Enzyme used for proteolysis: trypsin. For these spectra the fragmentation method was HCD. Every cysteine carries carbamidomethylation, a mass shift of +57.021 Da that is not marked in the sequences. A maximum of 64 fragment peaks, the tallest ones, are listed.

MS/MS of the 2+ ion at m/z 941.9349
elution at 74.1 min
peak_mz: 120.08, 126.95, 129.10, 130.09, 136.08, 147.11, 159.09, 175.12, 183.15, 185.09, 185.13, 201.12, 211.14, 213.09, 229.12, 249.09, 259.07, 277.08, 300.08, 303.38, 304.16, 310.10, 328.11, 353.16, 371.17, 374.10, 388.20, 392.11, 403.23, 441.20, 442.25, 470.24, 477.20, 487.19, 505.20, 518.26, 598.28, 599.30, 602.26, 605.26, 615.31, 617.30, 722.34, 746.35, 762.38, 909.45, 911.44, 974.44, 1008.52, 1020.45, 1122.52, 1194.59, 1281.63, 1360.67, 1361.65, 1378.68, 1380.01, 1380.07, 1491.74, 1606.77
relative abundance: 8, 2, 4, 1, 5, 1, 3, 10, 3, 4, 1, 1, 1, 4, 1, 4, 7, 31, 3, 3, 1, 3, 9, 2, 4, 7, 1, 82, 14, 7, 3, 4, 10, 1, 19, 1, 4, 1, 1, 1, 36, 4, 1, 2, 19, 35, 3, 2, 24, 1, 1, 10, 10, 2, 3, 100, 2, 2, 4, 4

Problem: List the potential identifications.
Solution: M[+15.9949]EDLPSWVFFPDVER
Confidence: 99%
Close rivals: -

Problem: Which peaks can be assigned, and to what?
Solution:
mz,ion
175.12,y1
304.16,y2
403.23,y3
518.26,y4
615.31,y5
762.38,y6
909.45,y7
1008.52,y8
1194.59,y9
1281.63,y10
1378.68,y11
277.08,b2
392.11,b3
505.20,b4
598.28,y5-17
1360.67,y11-18
1361.65,y11-17
213.09,b2-64
259.07,b2-18
328.11,b3-64
374.10,b3-18
441.20,b4-64
487.19,b4-18
249.09,a2
477.20,a4
183.15,internal-LP-28
185.09,internal-PS
201.12,internal-DL-28
211.14,internal-LP
229.12,internal-DL
353.16,internal-PSW-18
371.17,internal-PSW
470.24,internal-PSWV
617.30,internal-PSWVF
120.08,imm. F
159.09,imm. W

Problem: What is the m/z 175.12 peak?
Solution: Peak m/z 175.12 -> y1: the last residue (R), charge 1+.

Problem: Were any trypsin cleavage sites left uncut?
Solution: There are none.

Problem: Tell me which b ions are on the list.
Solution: b2, b3 and b4.

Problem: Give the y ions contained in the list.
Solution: y1, y2, y3, y4, y5, y6, y7, y8, y9, y10 and y11.